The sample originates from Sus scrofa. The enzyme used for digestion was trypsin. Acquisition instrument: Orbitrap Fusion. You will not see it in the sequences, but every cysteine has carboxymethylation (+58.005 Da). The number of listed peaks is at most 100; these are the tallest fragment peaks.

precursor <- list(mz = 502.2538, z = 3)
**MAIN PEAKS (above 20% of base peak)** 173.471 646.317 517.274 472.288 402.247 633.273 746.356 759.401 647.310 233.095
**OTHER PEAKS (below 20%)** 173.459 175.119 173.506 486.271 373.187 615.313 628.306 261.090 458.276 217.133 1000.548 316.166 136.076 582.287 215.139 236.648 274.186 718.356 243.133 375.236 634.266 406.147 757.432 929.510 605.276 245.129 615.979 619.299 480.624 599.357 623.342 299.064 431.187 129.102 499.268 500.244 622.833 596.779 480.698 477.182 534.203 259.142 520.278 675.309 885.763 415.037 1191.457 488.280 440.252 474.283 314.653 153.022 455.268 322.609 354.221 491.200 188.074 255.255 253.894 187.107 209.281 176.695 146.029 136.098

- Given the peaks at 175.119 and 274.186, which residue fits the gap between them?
  The difference is 99.067, which corresponds to valine (V), residue mass 99.068.

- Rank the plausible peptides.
  VCPFAGILEN[Deamidated]GAVR 99%

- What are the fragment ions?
  646.317 (y6+), 517.274 (y5+), 402.247 (y4+), 633.273 (b6+), 746.356 (b7+), 759.401 (y7+), 233.095 (a2+), 175.119 (y1+), 486.271 (PFAGI internal), 373.187 (PFAG internal), 628.306 (y6-H2O+), 261.090 (b2+), 217.133 (PF-CO internal), 1000.548 (y10+), 316.166 (PFA internal), 215.139 (LE-CO internal), 274.186 (y2+), 243.133 (LE internal), 406.147 (CPF internal), 929.510 (y9+), 605.276 (a6+), 245.129 (PF internal), 599.357 (PFAGIL internal), 500.244 (y5-NH3+), 622.833 (y12++), 477.182 (CPFA internal), 259.142 (y5++), 314.653 (y6-H2O++)

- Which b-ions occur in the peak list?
  b2, b6 and b7.

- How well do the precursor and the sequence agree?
  We calculate m/z 502.2537, so the error is +0.3 ppm.

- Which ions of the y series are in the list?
  y1, y2, y4, y5, y6, y7, y9, y10 and y12.